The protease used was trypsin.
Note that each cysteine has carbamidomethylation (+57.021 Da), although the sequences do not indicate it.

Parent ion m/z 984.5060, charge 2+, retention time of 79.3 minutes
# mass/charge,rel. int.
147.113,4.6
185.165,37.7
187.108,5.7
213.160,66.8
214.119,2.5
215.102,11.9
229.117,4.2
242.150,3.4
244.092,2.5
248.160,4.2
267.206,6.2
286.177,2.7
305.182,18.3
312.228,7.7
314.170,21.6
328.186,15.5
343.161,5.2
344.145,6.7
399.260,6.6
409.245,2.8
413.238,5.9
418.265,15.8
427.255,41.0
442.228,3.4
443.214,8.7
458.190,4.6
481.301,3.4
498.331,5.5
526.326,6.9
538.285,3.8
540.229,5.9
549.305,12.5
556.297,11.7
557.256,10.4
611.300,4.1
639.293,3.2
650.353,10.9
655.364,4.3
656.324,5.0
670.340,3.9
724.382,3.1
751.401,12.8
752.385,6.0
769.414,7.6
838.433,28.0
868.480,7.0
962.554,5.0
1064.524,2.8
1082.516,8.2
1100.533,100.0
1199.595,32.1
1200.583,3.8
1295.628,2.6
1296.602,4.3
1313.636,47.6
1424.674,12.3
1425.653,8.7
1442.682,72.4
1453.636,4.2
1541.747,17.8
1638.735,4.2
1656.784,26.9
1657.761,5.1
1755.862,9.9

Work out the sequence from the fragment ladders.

The precursor appears at m/z 984.5060 with charge 2+; its neutral mass is 1966.997 Da.

From the C-terminus, the y series, with water plus one proton (19.018) as its origin:
y1 147.113: +128.095 = K
y2 248.160: +101.047 = T
y3 305.182: +57.022 = G
y4 418.265: +113.083 = L/I
y5 549.305: +131.040 = M
y6 650.353: +101.048 = T
y7 751.401: +101.048 = T
y8 838.433: +87.032 = S
y10 1100.533: +262.100 = a gap that may be D + F, or M + M (this step gives no order)
y11 1199.595: +99.062 = V
y12 1313.636: +114.041 = N
y13 1442.682: +129.046 = E
y14 1541.747: +99.065 = V
y15 1656.784: +115.037 = D
y16 1755.862: +99.078 = V
Last y ion to whole peptide (MH+): 212.14 = a gap that may be L/I + V (this step gives no order)

b ladder as read from the N-terminus, with a proton (1.007) as the base:
b2 213.160: +212.153 = a gap that may be L/I + V (this step gives no order)
b3 312.228: +99.068 = V
b4 427.255: +115.027 = D
b5 526.326: +99.071 = V
b6 655.364: +129.038 = E
b7 769.414: +114.050 = N
b8 868.480: +99.066 = V

These steps get as far as [212.153 Da]VDVENV[262.100 Da]STTMLGTK, leaving the gaps open. Each L may be isoleucine.

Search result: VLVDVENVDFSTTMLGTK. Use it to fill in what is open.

VL weighs 212.152, for the gap of 212.153.
DF weighs 262.095, for the gap of 262.100.
Its calculated mass is 1966.992 Da, and the precursor gives 1966.997.

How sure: 0.99
Matched peaks:
y1: 147.113
y2: 248.160
y3: 305.182
y4: 418.265
y5: 549.305
y6: 650.353
y7: 751.401
y8: 838.433
y10: 1100.533
y11: 1199.595
y12: 1313.636
y13: 1442.682
y14: 1541.747
y15: 1656.784
y16: 1755.862
b2: 213.160
b3: 312.228
b4: 427.255
b5: 526.326
b6: 655.364
b7: 769.414
b8: 868.480
y10-H2O: 1082.516
y12-H2O: 1295.628
y12-NH3: 1296.602
y13-H2O: 1424.674
y13-NH3: 1425.653
b4-H2O: 409.245
b7-NH3: 752.385
b11-NH3: 1200.583
a2: 185.165
a4: 399.260
a5: 498.331
int(VD-CO): 187.108
int(NV): 214.119
int(VD): 215.102
int(VE): 229.117
int(EN): 244.092
int(VDV): 314.170
int(LVD): 328.186
int(VEN): 343.161
int(DVE): 344.145
int(VENV): 442.228
int(VDVE): 443.214
int(DVEN): 458.190